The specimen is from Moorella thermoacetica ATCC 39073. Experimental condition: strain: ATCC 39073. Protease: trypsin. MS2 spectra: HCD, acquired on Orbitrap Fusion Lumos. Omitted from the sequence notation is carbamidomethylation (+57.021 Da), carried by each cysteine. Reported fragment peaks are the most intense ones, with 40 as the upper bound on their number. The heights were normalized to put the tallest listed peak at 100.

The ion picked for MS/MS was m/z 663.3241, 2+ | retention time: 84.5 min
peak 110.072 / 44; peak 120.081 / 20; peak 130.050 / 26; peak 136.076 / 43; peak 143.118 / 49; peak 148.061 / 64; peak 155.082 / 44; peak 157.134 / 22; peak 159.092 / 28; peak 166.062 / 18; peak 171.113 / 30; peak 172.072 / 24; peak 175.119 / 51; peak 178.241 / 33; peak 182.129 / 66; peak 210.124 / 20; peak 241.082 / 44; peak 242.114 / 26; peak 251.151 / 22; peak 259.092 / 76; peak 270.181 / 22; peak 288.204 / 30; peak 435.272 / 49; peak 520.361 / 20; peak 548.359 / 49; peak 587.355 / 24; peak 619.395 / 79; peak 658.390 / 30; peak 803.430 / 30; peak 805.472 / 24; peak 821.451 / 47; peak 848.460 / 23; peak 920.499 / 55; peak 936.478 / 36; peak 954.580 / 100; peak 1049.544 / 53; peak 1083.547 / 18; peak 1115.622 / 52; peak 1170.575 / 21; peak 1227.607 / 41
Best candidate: ALLHLAWDEEE, high, 99%
Precursor error: +2.8 ppm
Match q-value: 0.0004
Protein's organism: Moorella thermoacetica
Cleavage: one end was not made by the enzyme
Order not fixed by the main ion series: A1-H4
Peak assignments:
110.072: immonium H
130.050: y1-H2O
148.061: y1
157.134: a2
159.092: immonium W
259.092: y2-H2O
435.272: b4
520.361: a5
548.359: b5
619.395: b6
805.472: b7
920.499: b8
1049.544: b9